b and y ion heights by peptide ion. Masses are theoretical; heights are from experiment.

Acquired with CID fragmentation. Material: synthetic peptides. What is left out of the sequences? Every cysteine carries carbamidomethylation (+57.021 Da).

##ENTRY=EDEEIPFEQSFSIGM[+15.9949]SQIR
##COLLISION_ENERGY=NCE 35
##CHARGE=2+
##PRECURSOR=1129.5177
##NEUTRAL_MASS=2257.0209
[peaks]
374.119 (3) (b3), 416.262 (1) (y3), 503.294 (13) (y4), 571.287 (2) (y10(2+)), 616.246 (16) (b5), 650.329 (3) (y5), 707.350 (43) (y6), 820.435 (15) (y7),
821.898 (37) (y14(2+)), 860.367 (2) (b7), 878.440 (18) (y15(2+)), 907.467 (27) (y8), 942.962 (2) (y16(2+)), 989.410 (10) (b8), 1007.483 (5) (y17(2+)), 1054.535 (14) (y9),
1117.468 (5) (b9), 1141.567 (12) (y10), 1204.500 (4) (b10), 1269.626 (15) (y11), 1351.569 (8) (b11), 1398.668 (8) (y12), 1438.601 (4) (b12), 1545.737 (1) (y13),
1551.685 (12) (b13), 1608.706 (2) (b14), 1642.789 (100) (y14), 1755.873 (4) (y15)

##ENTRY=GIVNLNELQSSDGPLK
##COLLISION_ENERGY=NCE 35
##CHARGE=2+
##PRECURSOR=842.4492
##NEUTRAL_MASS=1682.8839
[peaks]
270.181 (2) (b3), 357.250 (6) (y3), 384.224 (6) (b4), 414.271 (29) (y4), 497.308 (20) (b5), 529.298 (18) (y5), 594.299 (12) (y11(2+)), 611.351 (7) (b6),
616.330 (33) (y6), 650.841 (2) (y12(2+)), 703.362 (93) (y7), 707.862 (35) (y13(2+)), 740.394 (24) (b7), 757.396 (51) (y14(2+)), 813.938 (22) (y15(2+)), 831.421 (49) (y8),
853.478 (9) (b8), 944.505 (70) (y9), 981.536 (39) (b9), 1068.568 (13) (b10), 1073.547 (42) (y10), 1155.600 (7) (b11), 1187.590 (100) (y11), 1270.627 (22) (b12),
1300.674 (22) (y12), 1327.649 (6) (b13), 1414.717 (27) (y13), 1513.786 (2) (y14), 1537.786 (13) (b15)

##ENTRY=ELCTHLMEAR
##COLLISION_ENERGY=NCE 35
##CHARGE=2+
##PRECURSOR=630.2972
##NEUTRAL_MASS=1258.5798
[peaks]
243.134 (10) (b2), 246.156 (75) (y2), 310.165 (5) (y5(2+)), 375.199 (25) (y3), 377.681 (5) (b6(2+)), 378.695 (25) (y6(2+)), 403.165 (10) (b3), 429.219 (15) (y7(2+)),
506.239 (75) (y4), 507.723 (25) (b8(2+)), 509.234 (100) (y8(2+)), 543.241 (10) (b9(2+)), 565.776 (50) (y9(2+)), 619.323 (70) (y5), 641.271 (10) (b5), 754.355 (35) (b6),
756.382 (65) (y6), 857.430 (75) (y7), 885.396 (25) (b7), 1014.438 (75) (b8), 1017.460 (35) (y8), 1085.475 (15) (b9)

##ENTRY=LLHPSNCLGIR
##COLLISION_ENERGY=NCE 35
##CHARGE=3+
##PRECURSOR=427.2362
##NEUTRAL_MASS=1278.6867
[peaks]
175.119 (2) (y1), 227.175 (2) (b2), 229.658 (3) (y4(2+)), 288.203 (4) (y2), 309.673 (10) (y5(2+)), 331.685 (4) (b6(2+)), 345.224 (100) (y3), 364.234 (5) (b3),
366.695 (4) (y6(2+)), 410.211 (2) (y7(2+)), 411.700 (36) (b7(2+)), 458.309 (34) (y4), 468.242 (42) (b8(2+)), 496.753 (5) (b9(2+)), 527.267 (8) (y9(2+)), 583.809 (5) (y10(2+)),
618.339 (4) (y5), 662.362 (4) (b6), 822.393 (12) (b7)

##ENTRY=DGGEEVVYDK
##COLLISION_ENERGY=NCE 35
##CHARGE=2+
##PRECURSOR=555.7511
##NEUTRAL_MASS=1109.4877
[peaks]
173.056 (5) (b2), 230.077 (8) (b3), 262.140 (19) (y2), 312.174 (1) (y5(2+)), 359.120 (21) (b4), 425.203 (100) (y3), 441.216 (4) (y7(2+)), 469.727 (20) (y8(2+)),
488.162 (21) (b5), 498.238 (8) (y9(2+)), 524.271 (93) (y4), 587.231 (37) (b6), 623.340 (52) (y5), 686.299 (50) (b7), 752.383 (84) (y6), 849.362 (20) (b8),
881.425 (13) (y7), 938.447 (18) (y8), 964.389 (9) (b9)

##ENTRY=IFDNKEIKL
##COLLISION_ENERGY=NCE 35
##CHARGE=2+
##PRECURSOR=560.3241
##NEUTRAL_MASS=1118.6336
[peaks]
260.197 (30) (y2), 261.160 (27) (b2), 315.713 (4) (y5(2+)), 373.281 (43) (y3), 374.187 (7) (b6(2+)), 376.187 (15) (b3), 430.248 (26) (y7(2+)), 430.729 (7) (b7(2+)),
490.230 (4) (b4), 494.777 (68) (b8(2+)), 502.324 (9) (y4), 503.782 (92) (y8(2+)), 618.325 (8) (b5), 630.419 (6) (y5), 744.461 (30) (y6), 747.367 (59) (b6),
859.488 (83) (y7), 860.451 (100) (b7), 988.546 (8) (b8), 1006.557 (11) (y8)

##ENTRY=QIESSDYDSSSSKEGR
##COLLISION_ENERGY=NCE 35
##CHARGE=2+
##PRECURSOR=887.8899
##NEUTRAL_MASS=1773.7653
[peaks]
545.257 (30) (b5), 558.252 (10) (y10(2+)), 576.310 (20) (y5), 660.284 (20) (b6), 663.342 (10) (y6), 702.797 (20) (y13(2+)), 750.374 (30) (y7), 767.319 (40) (y14(2+)),
772.323 (30) (b14(2+)), 823.347 (30) (b7), 837.406 (100) (y8), 938.374 (10) (b8), 952.433 (40) (y9), 1115.496 (70) (y10), 1230.523 (30) (y11), 1317.555 (20) (y12),
1404.587 (20) (y13), 1533.630 (20) (y14)

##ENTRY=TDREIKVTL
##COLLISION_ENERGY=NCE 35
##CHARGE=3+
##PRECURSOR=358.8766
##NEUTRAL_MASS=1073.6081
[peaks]
132.102 (17) (y1), 217.082 (3) (b2), 230.660 (2) (y4(2+)), 233.150 (4) (y2), 251.616 (3) (b4(2+)), 287.202 (2) (y5(2+)), 308.158 (3) (b5(2+)), 332.218 (4) (y3),
372.206 (1) (b6(2+)), 373.183 (1) (b3), 421.740 (6) (b7(2+)), 429.774 (16) (y7(2+)), 460.313 (13) (y4), 472.264 (100) (b8(2+)), 487.287 (30) (y8(2+)), 502.226 (3) (b4),
573.397 (2) (y5), 615.310 (10) (b5)

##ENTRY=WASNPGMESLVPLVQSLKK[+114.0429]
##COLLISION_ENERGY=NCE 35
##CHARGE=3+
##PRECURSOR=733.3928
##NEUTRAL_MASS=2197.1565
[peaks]
258.124 (8) (b2), 261.156 (8) (y1), 345.156 (3) (b3), 359.216 (2) (y5(2+)), 389.251 (8) (y2), 408.751 (3) (y6(2+)), 459.199 (6) (b4), 465.293 (1) (y7(2+)),
502.335 (9) (y3), 513.819 (100) (y8(2+)), 556.251 (2) (b5), 563.353 (7) (y9(2+)), 589.367 (24) (y4), 613.273 (3) (b6), 619.895 (3) (y10(2+)), 663.411 (6) (y11(2+)),
717.425 (23) (y5), 744.313 (3) (b7), 793.453 (3) (y13(2+)), 816.494 (21) (y6), 821.963 (9) (y14(2+)), 870.490 (35) (y15(2+)), 873.356 (4) (b8), 927.511 (16) (y16(2+)),
929.578 (7) (y7), 960.388 (4) (b9), 969.511 (3) (b18(2+)), 971.027 (39) (y17(2+)), 1006.546 (13) (y18(2+)), 1026.631 (75) (y8), 1073.472 (18) (b10), 1125.699 (4) (y9),
1172.541 (32) (b11), 1382.677 (3) (b13), 1481.746 (1) (b14)

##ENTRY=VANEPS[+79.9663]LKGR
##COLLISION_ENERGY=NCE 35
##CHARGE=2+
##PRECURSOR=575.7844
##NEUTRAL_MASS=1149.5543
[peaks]
171.113 (2) (b2), 175.119 (2) (y1), 232.140 (12) (y2), 285.156 (15) (b3), 320.663 (5) (y5(2+)), 360.235 (11) (y3), 369.189 (18) (y6(2+)), 414.198 (54) (b4),
433.710 (5) (y7(2+)), 460.218 (3) (b8(2+)), 473.319 (21) (y4), 488.729 (6) (b9(2+)), 490.732 (35) (y8(2+)), 511.251 (9) (b5), 526.250 (100) (y9(2+)), 640.318 (36) (y5),
678.249 (4) (b6), 737.371 (82) (y6), 791.333 (5) (b7), 866.413 (6) (y7), 919.428 (6) (b8), 976.450 (2) (b9), 980.456 (5) (y8)

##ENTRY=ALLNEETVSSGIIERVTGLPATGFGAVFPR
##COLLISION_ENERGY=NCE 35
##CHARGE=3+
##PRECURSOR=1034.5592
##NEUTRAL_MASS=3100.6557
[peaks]
419.240 (4) (y3), 518.309 (2) (y4), 541.298 (2) (b5), 560.301 (22) (y11(2+)), 589.346 (1) (y5), 616.843 (2) (y12(2+)), 646.367 (6) (y6), 670.341 (2) (b6),
695.878 (1) (y14(2+)), 771.388 (2) (b7), 793.436 (5) (y7), 806.931 (3) (b15(2+)), 823.462 (11) (y16(2+)), 850.457 (15) (y8), 856.465 (5) (b16(2+)), 870.457 (7) (b8),
887.984 (12) (y17(2+)), 906.989 (7) (b17(2+)), 935.499 (19) (b18(2+)), 944.526 (22) (y18(2+)), 951.505 (9) (y9), 957.489 (3) (b9), 992.042 (51) (b19(2+)), 1001.068 (3) (y19(2+)),
1022.542 (5) (y10), 1073.094 (16) (y21(2+)), 1076.086 (3) (b21(2+)), 1101.542 (3) (b11), 1116.610 (42) (y22(2+)), 1119.595 (100) (y11), 1126.610 (7) (b22(2+)), 1155.121 (1) (b23(2+)),
1166.145 (13) (y23(2+)), 1214.626 (4) (b12), 1216.668 (19) (y24(2+)), 1228.655 (6) (b24(2+)), 1232.679 (4) (y12), 1281.190 (19) (y25(2+)), 1289.700 (12) (y13), 1292.684 (4) (b26(2+)),
1327.710 (2) (b13), 1342.219 (11) (b27(2+)), 1345.711 (10) (y26(2+)), 1390.748 (6) (y14), 1402.733 (12) (y27(2+)), 1415.753 (5) (b28(2+)), 1456.753 (2) (b14), 1459.275 (5) (y28(2+)),
1711.922 (2) (b16), 1812.970 (1) (b17), 1983.076 (6) (b19)

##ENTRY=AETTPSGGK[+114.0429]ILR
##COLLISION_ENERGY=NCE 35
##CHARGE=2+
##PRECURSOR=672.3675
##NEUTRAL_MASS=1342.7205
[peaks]
201.087 (3) (b2), 288.203 (3) (y2), 302.135 (2) (b3), 401.287 (4) (y3), 403.182 (3) (b4), 422.754 (2) (y7(2+)), 471.280 (61) (y8(2+)), 472.228 (1) (b9(2+)),
521.804 (19) (y9(2+)), 572.328 (17) (y10(2+)), 587.267 (2) (b6), 636.849 (3) (y11(2+)), 643.425 (3) (y4), 644.289 (2) (b7), 700.446 (5) (y5), 701.310 (2) (b8),
757.468 (9) (y6), 844.500 (8) (y7), 941.553 (100) (y8), 943.448 (3) (b9), 1042.600 (6) (y9), 1056.532 (2) (b10), 1143.648 (4) (y10), 1169.616 (4) (b11)

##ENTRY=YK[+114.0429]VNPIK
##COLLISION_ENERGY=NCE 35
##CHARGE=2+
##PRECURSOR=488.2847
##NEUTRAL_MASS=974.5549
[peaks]
147.113 (7) (y1), 260.197 (3) (y2), 357.250 (31) (y3), 358.690 (8) (b5(2+)), 406.208 (35) (b2), 406.753 (14) (y6(2+)), 415.232 (3) (b6(2+)), 471.293 (44) (y4),
505.277 (14) (b3), 570.361 (100) (y5), 619.320 (17) (b4), 716.373 (4) (b5), 812.499 (7) (y6), 829.457 (24) (b6)

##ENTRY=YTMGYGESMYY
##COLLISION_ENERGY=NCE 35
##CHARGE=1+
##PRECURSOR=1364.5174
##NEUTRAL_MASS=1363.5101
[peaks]
563.217 (2) (y4), 616.244 (4) (b5), 673.265 (6) (b6), 692.260 (2) (y5), 749.281 (13) (y6), 802.308 (21) (b7), 889.340 (15) (b8), 912.344 (11) (y7),
969.366 (28) (y8), 1020.380 (57) (b9), 1100.406 (40) (y9), 1183.443 (100) (b10), 1201.454 (2) (y10)